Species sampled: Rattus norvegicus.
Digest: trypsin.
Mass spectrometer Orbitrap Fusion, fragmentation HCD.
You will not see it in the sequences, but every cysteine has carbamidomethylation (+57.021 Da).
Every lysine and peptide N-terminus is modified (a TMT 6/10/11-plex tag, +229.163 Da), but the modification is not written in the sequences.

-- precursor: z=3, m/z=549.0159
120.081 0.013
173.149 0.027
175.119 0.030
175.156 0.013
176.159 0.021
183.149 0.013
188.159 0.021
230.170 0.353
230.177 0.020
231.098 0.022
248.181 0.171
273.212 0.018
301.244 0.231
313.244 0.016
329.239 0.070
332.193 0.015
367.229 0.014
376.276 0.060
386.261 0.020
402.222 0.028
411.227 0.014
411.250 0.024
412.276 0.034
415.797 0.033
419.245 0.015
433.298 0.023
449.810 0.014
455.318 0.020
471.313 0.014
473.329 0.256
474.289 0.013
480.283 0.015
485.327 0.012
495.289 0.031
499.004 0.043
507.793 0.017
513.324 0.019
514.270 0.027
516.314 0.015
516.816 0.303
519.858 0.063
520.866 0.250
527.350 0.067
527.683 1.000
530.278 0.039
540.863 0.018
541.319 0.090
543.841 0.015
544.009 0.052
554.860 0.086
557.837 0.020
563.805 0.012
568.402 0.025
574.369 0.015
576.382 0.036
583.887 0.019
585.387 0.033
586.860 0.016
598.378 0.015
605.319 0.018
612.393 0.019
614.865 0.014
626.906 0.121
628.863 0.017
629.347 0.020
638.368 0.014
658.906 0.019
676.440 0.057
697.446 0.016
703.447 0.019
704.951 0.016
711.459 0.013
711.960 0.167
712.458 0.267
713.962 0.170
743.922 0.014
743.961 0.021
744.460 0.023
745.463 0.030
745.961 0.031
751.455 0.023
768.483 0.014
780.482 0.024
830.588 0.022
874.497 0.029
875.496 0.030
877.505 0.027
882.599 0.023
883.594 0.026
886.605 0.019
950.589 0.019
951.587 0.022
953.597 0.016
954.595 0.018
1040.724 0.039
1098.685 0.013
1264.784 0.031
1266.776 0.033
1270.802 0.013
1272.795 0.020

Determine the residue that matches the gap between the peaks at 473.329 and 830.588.
The gap comes to 357.259. The residue that fits is lysine (K) with a TMT 6/10/11-plex tag, residue mass 357.258.

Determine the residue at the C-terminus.
Lysine, written K.

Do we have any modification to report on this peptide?
Yes. On the peptide: oxidation on M2.

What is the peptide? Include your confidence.
VM[+15.9949]EPIKPK (almost certain)

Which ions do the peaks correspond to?
tag ion: 230.170
a1: 301.244
b1: 329.239
y1: 376.276
b2-CH4SO: 412.276
y3++: 415.797
y2-H2O: 455.318
y2: 473.329
y5++: 520.866
parent-CH4SO+++: 527.683
b3-CH4SO: 541.319
y6-H2O++: 576.382
y6++: 585.387
b6++: 586.860
b3: 605.319
y7-CH4SO++: 626.906
b4-CH4SO: 638.368
y7++: 658.906
b5-CH4SO: 751.455
y3: 830.588
y5: 1040.724

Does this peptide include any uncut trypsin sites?
None were missed.

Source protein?
RCG60860 (Ado, A6JKV8), residues 211 to 218.

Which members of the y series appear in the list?
y1, y2, y3, y5, y6 and y7.

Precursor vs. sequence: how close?
That is an error of +0.4 ppm, since the calculated m/z is 549.0157.